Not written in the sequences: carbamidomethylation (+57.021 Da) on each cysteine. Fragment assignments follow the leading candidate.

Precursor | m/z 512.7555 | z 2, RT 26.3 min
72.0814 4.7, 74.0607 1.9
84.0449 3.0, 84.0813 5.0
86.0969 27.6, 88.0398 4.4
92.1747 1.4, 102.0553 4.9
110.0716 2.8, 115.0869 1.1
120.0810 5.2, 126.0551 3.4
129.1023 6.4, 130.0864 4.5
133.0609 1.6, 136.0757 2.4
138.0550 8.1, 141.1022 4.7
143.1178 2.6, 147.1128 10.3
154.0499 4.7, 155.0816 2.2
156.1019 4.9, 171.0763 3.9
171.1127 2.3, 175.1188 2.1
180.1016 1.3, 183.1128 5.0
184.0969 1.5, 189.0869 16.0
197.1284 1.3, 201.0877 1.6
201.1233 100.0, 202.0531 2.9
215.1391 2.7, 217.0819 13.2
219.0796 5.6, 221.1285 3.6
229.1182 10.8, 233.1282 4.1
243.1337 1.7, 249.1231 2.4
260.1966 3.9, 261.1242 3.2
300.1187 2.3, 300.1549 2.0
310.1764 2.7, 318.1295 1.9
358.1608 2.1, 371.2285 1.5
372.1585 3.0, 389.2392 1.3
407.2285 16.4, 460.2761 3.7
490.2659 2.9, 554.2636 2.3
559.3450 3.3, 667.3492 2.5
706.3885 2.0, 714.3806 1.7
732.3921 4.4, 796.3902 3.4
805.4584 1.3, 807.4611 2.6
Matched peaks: 147.1128 [y1 +K], 310.1764 [y2 +Y], 407.2285 [y3 +P], 554.2636 [y4 +M(ox)], 667.3492 [y5 +I], 796.3902 [y6 +E], 229.1182 [b2 +DI], 358.1608 [b3 +E], 129.1023 [y1-H2O], 130.0864 [y1-NH3], 490.2659 [y4-CH4SO], 732.3921 [y6-CH4SO], 88.0398 [a1], 201.1233 [a2], 215.1391 [internal-IE-CO], 243.1337 [internal-IE], 261.1242 [internal-IM(ox)], 84.0449 [immonium E-H2O], 84.0813 [immonium K-NH3], 86.0969 [immonium L/I], 102.0553 [immonium E], 136.0757 [immonium Y]
Peptide matches:
1) DIEIM(ox)PYK [secure]
Calculated mass: 1023.4947 Da
Precursor error: +1.7 ppm
Cleavages seen: 6 of 7
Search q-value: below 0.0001
Protein: Chaperone protein DnaK (dnaK, B6EKA1)
Protein positions: 84-91
Protein's organism: Aliivibrio salmonicida
Measured neutral mass: 1023.496 Da
Residues whose order the peaks leave open: D1-I2
Probable co-eluting peptide: SETFVAELK (2+), giving 217.0819 [b2], 260.1966 [y2], 318.1295 [b3], 389.2392 [y3], 460.2761 [y4], 559.3450 [y5], 807.4611 [y7]

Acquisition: The material is from Aliivibrio salmonicida LFI1238. Cultures in minimal medium with 1% beta-chitin harvested at mid-exponential phase; supernatant, pellet and chitin-bound fractions; BugBuster lysis, TCA precipitation, short SDS-gel cleanup, in-gel trypsin digestion, C18 ZipTip; label-free LC-MS/MS on Q Exactive. Sample conditions: strain: LFI1238; medium: minimal medium with 1% beta-chitin as sole carbon source; time: mid-exponential phase. Cleaved with trypsin. Fragmentation was carried out by HCD, with Q Exactive as the instrument.